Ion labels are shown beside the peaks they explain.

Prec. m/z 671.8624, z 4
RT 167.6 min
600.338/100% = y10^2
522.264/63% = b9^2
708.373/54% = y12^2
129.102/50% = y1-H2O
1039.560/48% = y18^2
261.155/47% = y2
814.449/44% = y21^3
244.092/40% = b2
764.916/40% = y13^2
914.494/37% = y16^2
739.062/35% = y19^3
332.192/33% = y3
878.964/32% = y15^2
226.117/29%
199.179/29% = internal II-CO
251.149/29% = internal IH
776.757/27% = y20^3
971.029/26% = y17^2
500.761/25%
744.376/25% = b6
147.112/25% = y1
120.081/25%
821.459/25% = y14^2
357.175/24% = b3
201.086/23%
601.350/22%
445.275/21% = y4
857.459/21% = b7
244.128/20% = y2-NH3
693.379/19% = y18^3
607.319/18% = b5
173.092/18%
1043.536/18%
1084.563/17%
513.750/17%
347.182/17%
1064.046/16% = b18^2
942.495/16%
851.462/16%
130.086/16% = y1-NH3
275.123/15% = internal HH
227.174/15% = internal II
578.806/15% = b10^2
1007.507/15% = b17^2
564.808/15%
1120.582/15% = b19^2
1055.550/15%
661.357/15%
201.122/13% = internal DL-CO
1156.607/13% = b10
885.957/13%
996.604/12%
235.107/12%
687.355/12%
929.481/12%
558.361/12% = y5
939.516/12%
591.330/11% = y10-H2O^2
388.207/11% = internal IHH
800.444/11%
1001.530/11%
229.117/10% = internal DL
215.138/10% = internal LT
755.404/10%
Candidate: [Carbamyl]-AEIIHHLADLLTDQRDEILLANK - high, 99%
Intensity explained: 74%
Organism: Homo sapiens
Residues whose order the peaks leave open: A1-E2, T12-D13, Q14-E17

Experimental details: Material from Homo sapiens was analysed. Experimental condition: run type: fraction series; strain: HEK293; material: cells; dose: 1 mg peptide; fraction: 02. Digest: trypsin. Precursor fragmentation: HCD.